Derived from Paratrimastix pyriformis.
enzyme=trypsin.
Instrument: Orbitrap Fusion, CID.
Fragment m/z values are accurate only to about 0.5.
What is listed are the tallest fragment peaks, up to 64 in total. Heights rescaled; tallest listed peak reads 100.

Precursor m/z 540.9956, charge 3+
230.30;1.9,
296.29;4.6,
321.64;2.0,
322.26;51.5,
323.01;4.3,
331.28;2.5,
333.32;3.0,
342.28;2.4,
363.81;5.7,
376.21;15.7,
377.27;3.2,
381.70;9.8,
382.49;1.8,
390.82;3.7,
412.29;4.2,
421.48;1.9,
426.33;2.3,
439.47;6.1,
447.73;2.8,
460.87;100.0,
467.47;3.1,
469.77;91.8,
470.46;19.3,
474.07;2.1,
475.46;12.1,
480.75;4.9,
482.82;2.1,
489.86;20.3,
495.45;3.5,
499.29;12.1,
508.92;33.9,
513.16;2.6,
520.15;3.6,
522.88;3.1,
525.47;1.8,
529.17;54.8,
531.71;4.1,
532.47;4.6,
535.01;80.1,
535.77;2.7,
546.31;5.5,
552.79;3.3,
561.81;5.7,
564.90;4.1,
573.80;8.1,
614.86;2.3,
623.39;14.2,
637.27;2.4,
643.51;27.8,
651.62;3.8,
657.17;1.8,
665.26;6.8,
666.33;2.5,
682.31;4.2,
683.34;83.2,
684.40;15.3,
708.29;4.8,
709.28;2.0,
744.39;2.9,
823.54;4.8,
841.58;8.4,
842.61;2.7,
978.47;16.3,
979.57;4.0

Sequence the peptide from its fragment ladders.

Neutral precursor mass: 1619.965 Da, from m/z 540.9956 at charge 3+.

With water plus a proton (19.018) as the starting point, the y ladder from the C-terminus reads:
y1 376.21: +357.19 = K(+229.16)
y2 475.46: +99.25 = V
y3 546.31: +70.85 = A
y4 643.51: +97.20 = P
y5 744.39: +100.88 = T
y6 841.58: +97.19 = P
The last y ion falls 779.39 short of MH+, which corresponds to a gap, not read here

Stepping through the b ions from the N-terminus, beginning from a proton (1.007):
b1 331.28: +330.27 = T with the terminal +229.16
b3 499.29: +168.01 = a gap that fits A + P (order open)
b5 683.34: +184.05 = a gap that fits A + L/I, or P + S (order open)
b 978.47: +295.13 = a gap, not read here

From b 683.34, y 841.58 and the neutral mass: 97.06 = P

Reading, N- to C-terminus: [TMT6plex]-T{168.01}{184.05}PPTPAVK[TMT6plex] (unresolved stretches are given as masses).

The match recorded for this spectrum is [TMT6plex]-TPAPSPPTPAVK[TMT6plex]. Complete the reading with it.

The gap of 168.01 is PA, calculated 168.090.
The gap of 184.05 is PS, calculated 184.085.
Calculated mass 1619.965 Da; observed 1619.965 Da.

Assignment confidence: 99%
Marked peaks: 376.21 = y1 | 475.46 = y2 | 546.31 = y3 | 643.51 = y4 | 322.26 = y4++ | 744.39 = y5 | 841.58 = y6 | 469.77 = y7++ | 561.81 = y9++ | 331.28 = b1 | 499.29 = b3 | 683.34 = b5 | 390.82 = b6++ | 978.47 = b8 | 489.86 = b8++ | 573.80 = b10++ | 623.39 = b11++ | 460.87 = y7-H2O++ | 381.70 = b6-H2O++ | 529.17 = b9-H2O++ | 535.01 = p-H2O+++ | 377.27 = y1 isotope | 684.40 = b5 isotope | 842.61 = y6 isotope | 979.57 = b8 isotope